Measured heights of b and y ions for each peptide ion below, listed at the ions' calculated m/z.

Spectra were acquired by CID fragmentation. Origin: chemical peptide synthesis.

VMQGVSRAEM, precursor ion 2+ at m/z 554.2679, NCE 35
231.116 -> 17 (b2) | 279.101 -> 6 (y2) | 297.139 -> 1 (y5(2+))
346.673 -> 1 (y6(2+)) | 350.138 -> 6 (y3) | 359.175 -> 21 (b3)
375.184 -> 1 (y7(2+)) | 379.703 -> 2 (b7(2+)) | 415.221 -> 5 (b8(2+))
416.196 -> 12 (b4) | 439.213 -> 77 (y8(2+)) | 479.742 -> 100 (b9(2+))
504.734 -> 13 (y9(2+)) | 506.239 -> 23 (y4) | 515.265 -> 32 (b5)
593.271 -> 61 (y5) | 602.297 -> 4 (b6) | 692.340 -> 13 (y6)
749.361 -> 57 (y7) | 758.398 -> 18 (b7) | 829.435 -> 29 (b8)
877.420 -> 42 (y8) | 958.477 -> 33 (b9) | 1008.460 -> 2 (y9)

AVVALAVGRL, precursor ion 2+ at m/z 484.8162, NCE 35
171.113 -> 3 (b2) | 258.169 -> 1 (y5(2+)) | 270.181 -> 4 (b3)
288.203 -> 7 (y2) | 341.218 -> 4 (b4) | 345.224 -> 25 (y3)
350.229 -> 1 (y7(2+)) | 399.763 -> 3 (y8(2+)) | 419.269 -> 100 (b9(2+))
444.293 -> 16 (y4) | 449.298 -> 1 (y9(2+)) | 454.302 -> 18 (b5)
515.330 -> 17 (y5) | 525.340 -> 16 (b6) | 624.408 -> 22 (b7)
628.414 -> 5 (y6) | 681.429 -> 7 (b8) | 699.451 -> 6 (y7)
798.520 -> 5 (y8) | 837.531 -> 26 (b9) | 897.588 -> 1 (y9)

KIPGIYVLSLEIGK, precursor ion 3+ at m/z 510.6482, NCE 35
147.113 -> 1 (y1) | 170.123 -> 1 (b3(2+)) | 204.134 -> 4 (y2)
242.186 -> 2 (b2) | 255.176 -> 1 (b5(2+)) | 280.176 -> 1 (y5(2+))
317.218 -> 7 (y3) | 323.692 -> 5 (y6(2+)) | 336.708 -> 6 (b6(2+))
339.239 -> 1 (b3) | 380.234 -> 19 (y7(2+)) | 386.242 -> 52 (b7(2+))
396.261 -> 2 (b4) | 429.768 -> 10 (y8(2+)) | 442.784 -> 100 (b8(2+))
446.261 -> 16 (y4) | 486.300 -> 35 (b9(2+)) | 509.345 -> 1 (b5)
511.300 -> 1 (y9(2+)) | 542.842 -> 15 (b10(2+)) | 559.345 -> 21 (y5)
644.879 -> 5 (y12(2+)) | 646.377 -> 66 (y6) | 663.905 -> 12 (b12(2+))
672.408 -> 18 (b6) | 692.416 -> 15 (b13(2+)) | 701.421 -> 1 (y13(2+))
759.461 -> 32 (y7) | 771.476 -> 23 (b7) | 858.529 -> 5 (y8)
884.560 -> 3 (b8) | 971.592 -> 1 (b9) | 1021.593 -> 1 (y9)
1084.677 -> 1 (b10) | 1213.719 -> 1 (b11)

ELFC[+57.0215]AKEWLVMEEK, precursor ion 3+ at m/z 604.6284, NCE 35
203.103 -> 7 (y3(2+)) | 243.134 -> 21 (b2) | 276.155 -> 12 (y2)
318.157 -> 20 (y5(2+)) | 374.699 -> 3 (y6(2+)) | 375.186 -> 13 (b6(2+))
390.202 -> 6 (b3) | 405.198 -> 13 (y3) | 467.739 -> 12 (y7(2+))
532.260 -> 18 (y8(2+)) | 532.747 -> 18 (b8(2+)) | 536.238 -> 69 (y4)
550.233 -> 15 (b4) | 589.289 -> 38 (b9(2+)) | 596.308 -> 97 (y9(2+))
621.270 -> 8 (b5) | 631.826 -> 24 (y10(2+)) | 635.307 -> 100 (y5)
638.823 -> 5 (b10(2+)) | 704.344 -> 9 (b11(2+)) | 711.841 -> 37 (y11(2+))
748.391 -> 33 (y6) | 749.365 -> 12 (b6) | 768.865 -> 10 (b12(2+))
833.386 -> 5 (b13(2+)) | 841.918 -> 11 (y13(2+)) | 878.408 -> 8 (b7)
934.470 -> 5 (y7) | 1063.513 -> 9 (y8) | 1064.487 -> 3 (b8)
1177.571 -> 1 (b9)

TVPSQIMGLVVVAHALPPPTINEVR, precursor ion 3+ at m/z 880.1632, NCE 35
259.140 -> 1 (y4(2+)) | 274.187 -> 1 (y2) | 298.176 -> 1 (b3)
366.206 -> 1 (y6(2+)) | 385.208 -> 1 (b4) | 403.230 -> 1 (y3)
414.732 -> 2 (y7(2+)) | 463.259 -> 4 (y8(2+)) | 511.785 -> 67 (y9(2+))
513.267 -> 3 (b5) | 517.273 -> 2 (y4) | 568.327 -> 2 (y10(2+))
626.351 -> 3 (b6) | 630.357 -> 2 (y5) | 672.375 -> 2 (y12(2+))
707.894 -> 3 (y13(2+)) | 731.405 -> 4 (y6) | 752.421 -> 8 (b15(2+))
757.391 -> 9 (b7) | 757.428 -> 9 (y14(2+)) | 806.962 -> 5 (y15(2+))
808.963 -> 17 (b16(2+)) | 828.457 -> 5 (y7) | 856.496 -> 3 (y16(2+))
857.490 -> 7 (b17(2+)) | 913.038 -> 2 (y17(2+)) | 925.510 -> 7 (y8)
927.497 -> 1 (b9) | 941.549 -> 9 (y18(2+)) | 954.542 -> 1 (b19(2+))
1007.069 -> 12 (y19(2+)) | 1022.563 -> 68 (y9) | 1026.565 -> 3 (b10)
1061.608 -> 1 (b21(2+)) | 1063.611 -> 13 (y20(2+)) | 1118.630 -> 1 (b22(2+))
1125.634 -> 2 (b11) | 1127.641 -> 3 (y21(2+)) | 1135.647 -> 3 (y10)
1171.157 -> 2 (y22(2+)) | 1206.684 -> 1 (y11) | 1219.683 -> 100 (y23(2+))
1224.702 -> 1 (b12) | 1232.685 -> 2 (b24(2+)) | 1295.739 -> 1 (b13)
1343.743 -> 1 (y12) | 1414.780 -> 1 (y13) | 1432.798 -> 1 (b14)
1503.835 -> 1 (b15) | 1513.849 -> 1 (y14) | 1612.917 -> 1 (y15)
1616.919 -> 9 (b16) | 1711.985 -> 1 (y16) | 1825.069 -> 1 (y17)

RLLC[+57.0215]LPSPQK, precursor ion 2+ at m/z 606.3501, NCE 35
270.192 -> 1 (b2) | 275.171 -> 2 (y2) | 328.699 -> 1 (b5(2+))
335.200 -> 1 (y6(2+)) | 372.224 -> 40 (y3) | 377.226 -> 1 (b6(2+))
383.277 -> 5 (b3) | 415.215 -> 1 (y7(2+)) | 420.742 -> 3 (b7(2+))
459.256 -> 6 (y4) | 469.268 -> 3 (b8(2+)) | 471.758 -> 1 (y8(2+))
528.299 -> 1 (y9(2+)) | 543.307 -> 15 (b4) | 556.309 -> 25 (y5)
656.391 -> 54 (b5) | 669.393 -> 8 (y6) | 753.444 -> 7 (b6)
829.424 -> 5 (y7) | 840.476 -> 100 (b7) | 937.529 -> 2 (b8)
942.508 -> 3 (y8) | 1055.592 -> 5 (y9) | 1065.587 -> 44 (b9)

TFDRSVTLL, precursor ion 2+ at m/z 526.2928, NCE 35
245.186 -> 22 (y2) | 249.123 -> 7 (b2) | 344.721 -> 1 (y6(2+))
346.234 -> 15 (y3) | 353.680 -> 1 (b6(2+)) | 364.150 -> 2 (b3)
402.235 -> 2 (y7(2+)) | 404.203 -> 6 (b7(2+)) | 445.302 -> 1 (y4)
460.745 -> 100 (b8(2+)) | 475.769 -> 1 (y8(2+)) | 520.251 -> 3 (b4)
532.334 -> 1 (y5) | 607.283 -> 2 (b5) | 688.435 -> 6 (y6)
706.352 -> 44 (b6) | 803.462 -> 30 (y7) | 807.400 -> 50 (b7)
920.484 -> 37 (b8) | 950.531 -> 1 (y8)

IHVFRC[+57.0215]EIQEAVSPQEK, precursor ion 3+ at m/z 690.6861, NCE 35
249.147 -> 1 (b4(2+)) | 251.137 -> 19 (y4(2+)) | 251.150 -> 19 (b2)
276.155 -> 1 (y2) | 294.653 -> 1 (y5(2+)) | 327.198 -> 1 (b5(2+))
344.187 -> 1 (y6(2+)) | 350.219 -> 10 (b3) | 404.214 -> 1 (y3)
407.213 -> 1 (b6(2+)) | 444.227 -> 1 (y8(2+)) | 471.734 -> 12 (b7(2+))
497.287 -> 1 (b4) | 501.267 -> 28 (y4) | 508.256 -> 2 (y9(2+))
528.276 -> 22 (b8(2+)) | 564.798 -> 1 (y10(2+)) | 588.299 -> 41 (y5)
592.306 -> 35 (b9(2+)) | 653.388 -> 25 (b5) | 656.827 -> 27 (b10(2+))
687.367 -> 1 (y6) | 692.346 -> 1 (b11(2+)) | 709.335 -> 1 (y12(2+))
741.880 -> 35 (b12(2+)) | 758.404 -> 21 (y7) | 785.396 -> 16 (b13(2+))
787.386 -> 5 (y13(2+)) | 813.419 -> 1 (b6) | 860.920 -> 35 (y14(2+))
887.447 -> 21 (y8) | 897.951 -> 2 (b15(2+)) | 910.454 -> 100 (y15(2+))
942.461 -> 6 (b7) | 962.473 -> 5 (b16(2+)) | 1015.505 -> 12 (y9)
1055.546 -> 11 (b8) | 1128.589 -> 1 (y10) | 1183.604 -> 1 (b9)
1312.647 -> 1 (b10) | 1417.663 -> 1 (y12) | 1482.752 -> 1 (b12)
1569.784 -> 1 (b13)